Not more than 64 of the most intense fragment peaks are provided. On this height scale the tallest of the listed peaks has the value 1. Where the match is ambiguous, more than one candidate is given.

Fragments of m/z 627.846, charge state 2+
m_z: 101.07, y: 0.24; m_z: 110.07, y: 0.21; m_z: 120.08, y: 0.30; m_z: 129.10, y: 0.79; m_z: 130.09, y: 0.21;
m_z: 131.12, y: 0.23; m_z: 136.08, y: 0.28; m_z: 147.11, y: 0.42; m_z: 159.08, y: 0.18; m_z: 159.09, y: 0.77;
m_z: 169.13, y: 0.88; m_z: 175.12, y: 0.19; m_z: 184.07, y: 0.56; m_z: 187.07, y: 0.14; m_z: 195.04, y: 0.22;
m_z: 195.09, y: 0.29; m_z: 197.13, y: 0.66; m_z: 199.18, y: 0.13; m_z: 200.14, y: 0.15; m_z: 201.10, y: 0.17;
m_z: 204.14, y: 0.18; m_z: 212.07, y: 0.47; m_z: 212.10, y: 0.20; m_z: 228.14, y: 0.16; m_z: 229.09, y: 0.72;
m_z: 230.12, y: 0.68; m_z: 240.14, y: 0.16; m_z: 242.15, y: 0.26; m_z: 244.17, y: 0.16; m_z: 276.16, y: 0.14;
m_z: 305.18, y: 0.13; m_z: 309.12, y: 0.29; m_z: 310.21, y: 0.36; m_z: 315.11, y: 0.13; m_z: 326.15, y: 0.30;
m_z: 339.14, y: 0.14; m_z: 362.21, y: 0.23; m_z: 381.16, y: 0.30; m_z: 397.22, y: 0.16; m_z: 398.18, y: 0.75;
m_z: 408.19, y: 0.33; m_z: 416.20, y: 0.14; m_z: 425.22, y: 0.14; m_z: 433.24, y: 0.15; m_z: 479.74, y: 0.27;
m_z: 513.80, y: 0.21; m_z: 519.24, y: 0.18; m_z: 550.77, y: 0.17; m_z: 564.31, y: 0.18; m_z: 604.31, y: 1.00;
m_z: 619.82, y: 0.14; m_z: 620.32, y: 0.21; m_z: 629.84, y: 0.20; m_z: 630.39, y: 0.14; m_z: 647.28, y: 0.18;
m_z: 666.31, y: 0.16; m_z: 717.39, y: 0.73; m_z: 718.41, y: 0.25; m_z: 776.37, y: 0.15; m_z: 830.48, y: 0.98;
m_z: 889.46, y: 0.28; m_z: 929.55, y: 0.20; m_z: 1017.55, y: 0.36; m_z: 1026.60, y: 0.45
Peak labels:
147.11,y1 +K
204.14,y2 +G
305.18,y3 +T
362.21,y4 +G
433.24,y5 +A
604.31,y7 +GN
717.39,y8 +I
830.48,y9 +L
929.55,y10 +V
1026.60,y11 +P
513.80,y11^2
229.09,b2 +NN
326.15,b3 +P
425.22,b4 +V
129.10,y1-H2O
130.09,y1-NH3
212.07,b2-NH3
309.12,b3-NH3
408.19,b4-NH3
201.10,a2
397.22,a4
212.10,int(AGT-H2O)
230.12,int(AGT)
310.21,int(PVL)
Candidate sequences:
1. NNPVLIGNAGTGK, 0.99
PTMs: none
Molecular formula: C53H91N17O18
Bond coverage: 10 of 12
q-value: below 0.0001
Organism: Candida albicans
Precursor neutral mass: 1253.677 Da
Order not shown by the fragments: G7-N8

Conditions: The sample was obtained from Candida albicans. Experimental condition: material: isolated mitochondria; extract: FASP trypsin digest. Enzyme: trypsin. The instrument in this experiment was LTQ Orbitrap Elite; ions were fragmented by HCD.